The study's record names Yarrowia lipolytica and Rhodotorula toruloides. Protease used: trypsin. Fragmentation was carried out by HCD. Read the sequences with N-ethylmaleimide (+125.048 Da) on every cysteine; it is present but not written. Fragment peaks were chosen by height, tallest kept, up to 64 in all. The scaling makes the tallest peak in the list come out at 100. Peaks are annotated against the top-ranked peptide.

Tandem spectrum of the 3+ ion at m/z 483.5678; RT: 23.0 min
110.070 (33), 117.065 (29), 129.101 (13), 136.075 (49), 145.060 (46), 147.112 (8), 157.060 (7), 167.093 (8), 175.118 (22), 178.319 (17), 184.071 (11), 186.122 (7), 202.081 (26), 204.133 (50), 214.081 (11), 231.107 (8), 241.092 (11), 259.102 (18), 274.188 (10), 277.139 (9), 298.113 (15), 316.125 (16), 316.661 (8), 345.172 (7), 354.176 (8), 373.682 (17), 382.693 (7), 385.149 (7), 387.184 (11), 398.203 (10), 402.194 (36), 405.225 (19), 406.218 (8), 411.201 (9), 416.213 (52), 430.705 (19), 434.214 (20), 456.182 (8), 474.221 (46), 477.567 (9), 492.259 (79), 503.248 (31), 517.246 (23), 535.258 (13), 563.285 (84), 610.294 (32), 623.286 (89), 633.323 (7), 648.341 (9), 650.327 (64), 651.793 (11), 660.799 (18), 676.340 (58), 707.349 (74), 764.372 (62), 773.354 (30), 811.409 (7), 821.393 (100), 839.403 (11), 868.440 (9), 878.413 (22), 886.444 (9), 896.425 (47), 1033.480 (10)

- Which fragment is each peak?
  821.393: b6-H2O; 623.286: b10^2; 676.340: b5; 416.213: y4; 204.133: y2; 136.075: imm. Y; 896.425: b7; 110.070: imm. H; 610.294: y6; 773.354: y7; 517.246: b8^2; 878.413: b7-H2O; 434.214: b3; 129.101: y1-H2O; 535.258: y5-H2O; 387.184: y7^2; 839.403: b6; 651.793: b11^2; 398.203: y4-H2O; 1033.480: b8; 868.440: y8-H2O; 277.139: y5^2; 648.341: a5; 886.444: y8; 411.201: b6-H2O^2; 477.567: parent-H2O^3; 147.112: y1; 406.218: a3; 811.409: a6; 186.122: y2-H2O

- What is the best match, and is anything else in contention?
  RNYELYGHPDGK [confident]

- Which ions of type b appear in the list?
  b3, b5, b6, b7, b8, b10 and b11.

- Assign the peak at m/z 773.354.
  The ion y7 accounts for m/z 773.354: the last 7 residues (YGHPDGK), charge 1+.

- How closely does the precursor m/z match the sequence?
  A theoretical m/z of 483.5688 puts the error at -2.0 ppm.